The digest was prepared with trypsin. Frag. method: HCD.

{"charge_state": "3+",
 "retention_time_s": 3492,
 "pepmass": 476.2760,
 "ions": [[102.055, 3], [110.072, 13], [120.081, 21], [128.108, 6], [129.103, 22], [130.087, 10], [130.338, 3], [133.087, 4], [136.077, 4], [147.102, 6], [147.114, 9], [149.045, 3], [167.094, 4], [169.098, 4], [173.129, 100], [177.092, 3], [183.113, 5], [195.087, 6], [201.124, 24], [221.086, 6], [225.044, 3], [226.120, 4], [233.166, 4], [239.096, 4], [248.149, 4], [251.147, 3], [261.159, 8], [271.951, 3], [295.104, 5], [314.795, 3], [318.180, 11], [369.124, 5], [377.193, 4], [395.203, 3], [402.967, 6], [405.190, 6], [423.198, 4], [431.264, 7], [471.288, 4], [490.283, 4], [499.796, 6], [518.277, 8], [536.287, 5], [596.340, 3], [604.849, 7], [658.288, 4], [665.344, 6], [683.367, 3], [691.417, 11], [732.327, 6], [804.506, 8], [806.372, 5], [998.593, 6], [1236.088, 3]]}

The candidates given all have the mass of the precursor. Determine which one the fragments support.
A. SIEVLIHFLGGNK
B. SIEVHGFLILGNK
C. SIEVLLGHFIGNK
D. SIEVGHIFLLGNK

Answer: D
Counting the matched b and y ions gives 6 for A, 8 for B, 7 for C and 10 for D.

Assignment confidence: 99%
Peak annotations: 102.055 is imm. E, 110.072 is imm. H, 120.081 is imm. F, 129.103 is y1-H2O, 130.087 is y1-NH3, 147.114 is y1, 167.094 is internal GH-CO, 173.129 is a2, 183.113 is b2-H2O, 195.087 is internal GH, 201.124 is b2, 261.159 is y2, 318.180 is y3, 431.264 is y4, 471.288 is y8++, 499.796 is y9++, 604.849 is y11-H2O++, 691.417 is y6, 804.506 is y7, 998.593 is y9